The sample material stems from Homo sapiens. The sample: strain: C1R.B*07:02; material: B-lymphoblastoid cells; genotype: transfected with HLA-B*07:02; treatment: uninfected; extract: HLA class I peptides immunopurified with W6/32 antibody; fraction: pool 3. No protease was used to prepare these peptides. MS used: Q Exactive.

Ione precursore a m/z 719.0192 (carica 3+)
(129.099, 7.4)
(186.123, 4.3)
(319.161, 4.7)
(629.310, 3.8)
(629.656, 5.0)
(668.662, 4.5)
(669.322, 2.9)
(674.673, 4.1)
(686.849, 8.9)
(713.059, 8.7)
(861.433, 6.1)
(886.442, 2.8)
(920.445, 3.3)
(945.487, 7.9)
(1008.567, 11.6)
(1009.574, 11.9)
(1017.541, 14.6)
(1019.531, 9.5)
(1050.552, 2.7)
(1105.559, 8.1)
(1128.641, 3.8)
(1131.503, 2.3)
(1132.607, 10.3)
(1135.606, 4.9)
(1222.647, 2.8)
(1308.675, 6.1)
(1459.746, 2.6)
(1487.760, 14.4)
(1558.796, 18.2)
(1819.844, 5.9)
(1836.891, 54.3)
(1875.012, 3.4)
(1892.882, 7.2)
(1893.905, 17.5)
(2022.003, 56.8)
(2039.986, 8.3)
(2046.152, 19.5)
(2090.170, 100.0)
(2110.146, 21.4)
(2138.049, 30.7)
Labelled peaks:
319.161 → y3 +GKD
1222.647 → b11
1487.760 → b13 +QH
1558.796 → b14 +A
861.433 → b15^2 +Y
1836.891 → b16 +D
1893.905 → b17 +G
2022.003 → b18 +K
1819.844 → b16-NH3
Candidate peptides: {"GPDGRLLRGYHQHAYDGKD": 0.90}
Modifications: none
Chemical formula: C93H139N31O29
Monoisotopic mass: 2154.0355 Da
Precursor mass error: +0.1 ppm
Backbone bonds with an ion: 7 of 18
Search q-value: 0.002
Protein's organism: Homo sapiens
Measured neutral mass: 2154.036 Da
Residues the ladder does not order: G1-H11, Q12-H13